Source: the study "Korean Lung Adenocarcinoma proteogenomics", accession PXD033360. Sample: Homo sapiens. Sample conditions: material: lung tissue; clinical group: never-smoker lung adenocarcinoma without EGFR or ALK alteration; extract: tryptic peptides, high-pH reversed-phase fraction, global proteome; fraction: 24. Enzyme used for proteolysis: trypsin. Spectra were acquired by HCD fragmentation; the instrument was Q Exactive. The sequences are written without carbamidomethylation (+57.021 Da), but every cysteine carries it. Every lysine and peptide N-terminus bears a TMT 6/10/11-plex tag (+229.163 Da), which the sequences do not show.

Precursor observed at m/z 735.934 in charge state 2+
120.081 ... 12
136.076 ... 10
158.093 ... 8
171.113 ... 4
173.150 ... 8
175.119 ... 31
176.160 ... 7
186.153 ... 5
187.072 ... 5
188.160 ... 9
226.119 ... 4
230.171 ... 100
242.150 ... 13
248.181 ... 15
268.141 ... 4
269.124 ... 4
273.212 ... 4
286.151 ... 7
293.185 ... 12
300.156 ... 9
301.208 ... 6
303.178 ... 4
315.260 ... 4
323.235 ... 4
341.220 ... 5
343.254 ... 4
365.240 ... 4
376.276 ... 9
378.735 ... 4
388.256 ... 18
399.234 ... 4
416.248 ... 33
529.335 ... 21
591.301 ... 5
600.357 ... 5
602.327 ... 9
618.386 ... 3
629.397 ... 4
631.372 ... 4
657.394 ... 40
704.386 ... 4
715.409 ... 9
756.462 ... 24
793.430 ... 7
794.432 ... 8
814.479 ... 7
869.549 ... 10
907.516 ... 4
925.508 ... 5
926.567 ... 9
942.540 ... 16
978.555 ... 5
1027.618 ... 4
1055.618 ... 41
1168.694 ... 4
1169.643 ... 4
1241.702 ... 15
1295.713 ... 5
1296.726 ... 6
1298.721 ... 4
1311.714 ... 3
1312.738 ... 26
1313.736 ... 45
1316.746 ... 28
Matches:
1. WLQVLGELQR, confident, 99%
Calculated mass: 1469.8557 Da
Matched intensity: 59%
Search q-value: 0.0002
Source protein: Serine/threonine-protein kinase MRCK gamma (CDC42BPG, Q6DT37)
Order not shown by the fragments: none
Peak identities:
120.081 ... 12 unassigned
136.076 ... 10 unassigned
158.093 ... 8 y1-NH3+
171.113 ... 4 internal-LG
173.150 ... 8 unassigned
175.119 ... 31 y1+
176.160 ... 7 unassigned
186.153 ... 5 unassigned
187.072 ... 5 internal-GE
188.160 ... 9 unassigned
226.119 ... 4 unassigned
230.171 ... 100 cleaved tag
242.150 ... 13 internal-LQ
248.181 ... 15 unassigned
268.141 ... 4 unassigned
269.124 ... 4 unassigned
273.212 ... 4 unassigned
286.151 ... 7 y2-NH3+
293.185 ... 12 unassigned
300.156 ... 9 internal-LGE
301.208 ... 6 unassigned
303.178 ... 4 y2+
315.260 ... 4 unassigned
323.235 ... 4 unassigned
341.220 ... 5 internal-LQV
343.254 ... 4 unassigned
365.240 ... 4 unassigned
376.276 ... 9 unassigned
378.735 ... 4 unassigned
388.256 ... 18 a1+
399.234 ... 4 y3-NH3+
416.248 ... 33 b1+
529.335 ... 21 b2+
591.301 ... 5 unassigned
600.357 ... 5 unassigned
602.327 ... 9 y5+
618.386 ... 3 unassigned
629.397 ... 4 a3+
631.372 ... 4 unassigned
657.394 ... 40 b3+
704.386 ... 4 unassigned
715.409 ... 9 y6+
756.462 ... 24 b4+
793.430 ... 7 unassigned
794.432 ... 8 unassigned
814.479 ... 7 y7+
869.549 ... 10 b5+
907.516 ... 4 unassigned
925.508 ... 5 y8-NH3+
926.567 ... 9 b6+
942.540 ... 16 y8+
978.555 ... 5 unassigned
1027.618 ... 4 a7+
1055.618 ... 41 b7+
1168.694 ... 4 b8+
1169.643 ... 4 unassigned
1241.702 ... 15 unassigned
1295.713 ... 5 unassigned
1296.726 ... 6 unassigned
1298.721 ... 4 unassigned
1311.714 ... 3 unassigned
1312.738 ... 26 unassigned
1313.736 ... 45 unassigned
1316.746 ... 28 unassigned